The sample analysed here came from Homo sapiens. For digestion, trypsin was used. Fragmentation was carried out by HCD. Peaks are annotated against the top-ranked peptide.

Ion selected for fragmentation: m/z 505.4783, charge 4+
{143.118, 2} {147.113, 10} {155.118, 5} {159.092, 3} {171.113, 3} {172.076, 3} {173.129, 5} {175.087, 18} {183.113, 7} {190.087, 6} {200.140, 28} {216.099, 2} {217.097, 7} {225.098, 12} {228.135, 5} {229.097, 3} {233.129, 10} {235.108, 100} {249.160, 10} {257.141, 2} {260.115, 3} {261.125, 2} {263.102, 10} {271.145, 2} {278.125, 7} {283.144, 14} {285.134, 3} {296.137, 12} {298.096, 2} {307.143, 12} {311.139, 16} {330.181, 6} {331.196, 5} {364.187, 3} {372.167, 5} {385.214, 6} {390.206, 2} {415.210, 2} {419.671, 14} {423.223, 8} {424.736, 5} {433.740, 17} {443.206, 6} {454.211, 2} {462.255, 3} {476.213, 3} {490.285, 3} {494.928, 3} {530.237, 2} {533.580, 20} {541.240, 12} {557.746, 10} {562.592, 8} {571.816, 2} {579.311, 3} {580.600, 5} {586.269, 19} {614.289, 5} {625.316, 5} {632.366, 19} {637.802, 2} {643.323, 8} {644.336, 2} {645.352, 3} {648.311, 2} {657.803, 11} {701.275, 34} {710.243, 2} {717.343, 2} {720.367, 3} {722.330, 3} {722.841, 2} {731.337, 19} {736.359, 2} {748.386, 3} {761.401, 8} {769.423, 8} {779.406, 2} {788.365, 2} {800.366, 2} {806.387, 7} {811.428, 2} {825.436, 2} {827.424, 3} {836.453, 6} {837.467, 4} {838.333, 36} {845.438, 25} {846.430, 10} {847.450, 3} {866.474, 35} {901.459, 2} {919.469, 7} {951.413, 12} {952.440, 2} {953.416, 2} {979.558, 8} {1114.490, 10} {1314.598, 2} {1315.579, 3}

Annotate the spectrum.
147.113: y1, 225.098: internal-SH, 235.108: a2, 257.141: internal-HF-CO, 263.102: b2, 278.125: internal-ASH-H2O, 285.134: internal-HF, 296.137: internal-ASH, 298.096: internal-HC[Carbamidomethyl], 307.143: y2, 364.187: internal-SIY, 372.167: y8+++, 419.671: y6++, 443.206: internal-FASH, 454.211: y3, 476.213: y7++, 533.580: y12+++, 541.240: y4, 557.746: y8++, 562.592: y13+++, 586.269: y14+++, 614.289: y9++, 657.803: y10++, 701.275: y5, 722.330: y11-H2O++, 731.337: y11++, 838.333: y6, 951.413: y7, 952.440: y15++, 1114.490: y8, 1314.598: y10

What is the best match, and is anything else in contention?
  DFASHFSIYIHC[Carbamidomethyl]SFC[Carbamidomethyl]K 99%
Likely co-fragmented peptide: NLFYLPHGLSIDK (3+), giving 228.135: b2, 462.255: y4, 632.366: y6, 769.423: y7, 866.474: y8, 979.558: y9